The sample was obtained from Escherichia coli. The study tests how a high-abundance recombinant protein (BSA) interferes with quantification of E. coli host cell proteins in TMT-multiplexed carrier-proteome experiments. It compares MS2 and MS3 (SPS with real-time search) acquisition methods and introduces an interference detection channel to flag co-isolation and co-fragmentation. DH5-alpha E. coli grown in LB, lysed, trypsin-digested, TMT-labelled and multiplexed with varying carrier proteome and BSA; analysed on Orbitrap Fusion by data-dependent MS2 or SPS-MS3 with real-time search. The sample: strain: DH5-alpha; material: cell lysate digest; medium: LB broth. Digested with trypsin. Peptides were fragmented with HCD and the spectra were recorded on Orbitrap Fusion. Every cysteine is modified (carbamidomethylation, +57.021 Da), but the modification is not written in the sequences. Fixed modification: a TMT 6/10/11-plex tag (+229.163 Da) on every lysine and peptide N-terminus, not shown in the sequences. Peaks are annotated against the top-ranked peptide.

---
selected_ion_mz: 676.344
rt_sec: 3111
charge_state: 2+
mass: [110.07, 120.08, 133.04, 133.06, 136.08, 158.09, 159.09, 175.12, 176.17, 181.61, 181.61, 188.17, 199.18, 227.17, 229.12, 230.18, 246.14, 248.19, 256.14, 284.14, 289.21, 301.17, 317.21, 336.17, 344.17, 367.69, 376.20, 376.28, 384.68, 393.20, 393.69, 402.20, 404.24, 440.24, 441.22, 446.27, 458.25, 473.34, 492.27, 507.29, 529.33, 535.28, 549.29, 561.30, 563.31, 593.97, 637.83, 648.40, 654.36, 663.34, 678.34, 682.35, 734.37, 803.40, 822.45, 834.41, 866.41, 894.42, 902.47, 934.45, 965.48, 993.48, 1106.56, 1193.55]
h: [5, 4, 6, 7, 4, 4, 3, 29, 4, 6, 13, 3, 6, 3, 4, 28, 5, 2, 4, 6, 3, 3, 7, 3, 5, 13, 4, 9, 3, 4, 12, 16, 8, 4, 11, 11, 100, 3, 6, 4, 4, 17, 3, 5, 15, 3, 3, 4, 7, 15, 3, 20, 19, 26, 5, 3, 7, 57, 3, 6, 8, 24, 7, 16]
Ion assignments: 175.12: y1+ +R; 458.25: y3+ +PW; 317.21: b1+ +S; 404.24: b2+ +S; 535.28: b3+ +M; 682.35: b4+ +F; 894.42: b6+ +PD; 158.09: y1-NH3+; 344.17: y2-NH3+; 441.22: y3-NH3+; 289.21: a1+; 507.29: a3+; 654.36: a4+; 120.08: imm(F); 159.09: imm(W)
Candidates:
#1 SSMFPDPWR - fairly confident
Mods: only the fixed ones
Molecular formula: C59[13C]4H91N14[15N]O16S
Monoisotopic mass: 1350.6593 Da
Backbone bonds with an ion: 6 of 8
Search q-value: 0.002
Protein's organism: Escherichia coli
Neutral mass: 1350.673 Da